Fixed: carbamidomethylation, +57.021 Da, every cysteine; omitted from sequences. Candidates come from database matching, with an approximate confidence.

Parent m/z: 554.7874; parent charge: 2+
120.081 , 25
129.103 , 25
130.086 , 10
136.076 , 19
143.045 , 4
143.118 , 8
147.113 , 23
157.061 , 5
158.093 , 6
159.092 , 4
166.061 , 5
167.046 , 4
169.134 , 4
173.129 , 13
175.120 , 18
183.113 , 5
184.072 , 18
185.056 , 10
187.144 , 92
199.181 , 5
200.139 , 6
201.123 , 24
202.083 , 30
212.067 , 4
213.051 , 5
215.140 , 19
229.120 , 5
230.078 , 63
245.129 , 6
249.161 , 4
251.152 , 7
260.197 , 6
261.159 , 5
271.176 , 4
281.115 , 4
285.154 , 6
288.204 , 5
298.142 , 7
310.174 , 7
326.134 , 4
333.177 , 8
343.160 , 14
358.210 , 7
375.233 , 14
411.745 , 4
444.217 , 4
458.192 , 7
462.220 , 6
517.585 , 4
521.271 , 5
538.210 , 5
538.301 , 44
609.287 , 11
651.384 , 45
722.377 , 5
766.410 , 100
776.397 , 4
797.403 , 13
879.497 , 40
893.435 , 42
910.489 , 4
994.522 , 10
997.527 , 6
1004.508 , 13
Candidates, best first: {"NDIDIYSIR": "99%"}
PTMs: none
Elemental formula: C48H77N13O17
Explained intensity: 52%
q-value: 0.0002
Measured neutral mass: 1107.560 Da
Stretches of unproven order: none
Ion assignments: [(175.120, "y1"), (288.204, "y2"), (375.233, "y3"), (538.301, "y4"), (651.384, "y5"), (766.410, "y6"), (879.497, "y7"), (994.522, "y8"), (230.078, "b2"), (343.160, "b3"), (458.192, "b4"), (158.093, "y1-NH3"), (271.176, "y2-NH3"), (358.210, "y3-NH3"), (521.271, "y4-NH3"), (212.067, "b2-H2O"), (213.051, "b2-NH3"), (326.134, "b3-NH3"), (202.083, "a2"), (173.129, "int. SI-CO"), (183.113, "int. SI-H2O"), (201.123, "int. SI"), (229.120, "int. DI"), (136.076, "Y immonium")]

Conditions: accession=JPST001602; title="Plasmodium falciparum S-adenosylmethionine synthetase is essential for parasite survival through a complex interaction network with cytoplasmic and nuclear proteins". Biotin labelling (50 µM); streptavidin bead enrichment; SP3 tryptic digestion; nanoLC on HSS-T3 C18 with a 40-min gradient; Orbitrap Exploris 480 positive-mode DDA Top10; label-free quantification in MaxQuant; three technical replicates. Sample details: organism: Plasmodium falciparum; strain: NF54; extract: streptavidin pull-down of biotinylated proteins; method: nanoLC-MS/MS Orbitrap Exploris 480 DDA positive mode. The peptides result from digestion with trypsin. Fragmented using HCD.